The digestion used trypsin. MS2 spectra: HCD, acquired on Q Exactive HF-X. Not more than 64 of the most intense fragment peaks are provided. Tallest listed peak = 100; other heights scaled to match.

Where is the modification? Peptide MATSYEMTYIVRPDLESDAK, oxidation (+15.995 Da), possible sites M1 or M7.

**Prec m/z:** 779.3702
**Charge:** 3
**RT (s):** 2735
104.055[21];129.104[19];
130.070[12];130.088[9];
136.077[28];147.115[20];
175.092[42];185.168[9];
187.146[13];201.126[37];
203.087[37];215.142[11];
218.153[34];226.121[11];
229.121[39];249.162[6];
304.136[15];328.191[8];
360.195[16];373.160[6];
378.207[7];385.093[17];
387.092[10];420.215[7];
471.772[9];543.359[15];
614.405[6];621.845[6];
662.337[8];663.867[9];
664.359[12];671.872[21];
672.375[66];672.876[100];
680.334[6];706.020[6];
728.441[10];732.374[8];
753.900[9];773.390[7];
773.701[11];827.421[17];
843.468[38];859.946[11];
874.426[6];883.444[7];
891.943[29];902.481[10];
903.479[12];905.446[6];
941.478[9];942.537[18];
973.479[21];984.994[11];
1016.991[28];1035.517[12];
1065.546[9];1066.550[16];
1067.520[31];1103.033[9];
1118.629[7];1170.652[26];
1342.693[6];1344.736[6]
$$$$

Result: site M7, MATSYEM[Oxidation]TYIVRPDLESDAK. The signal assigned to b2 at 203.087, y15^2 at 891.943 and y18^2 at 1067.520 is compatible with M7 and not with M1.

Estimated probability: 90%
Matched peaks:
104.06,Imm-M
129.10,y1-H2O
130.09,y1-NH3
136.08,Imm-Y
147.12,y1
175.09,a2
201.13,y2-NH3
203.09,b2
218.15,y2
304.14,b3
360.20,TYI-H2O internal
373.16,b4-H2O
378.21,TYI internal
420.22,y4
621.85,y11^2
662.34,y6
753.90,y13^2
773.70,parent-NH3^3
827.42,y14^2
859.95,y15-CH4SO^2
874.43,y8
891.94,y15^2
941.48,y16-CH4SO^2
973.48,y16^2
984.99,y17-CH4SO^2
1016.99,y17^2
1035.52,y18-CH4SO^2
1067.52,y18^2
1103.03,y19^2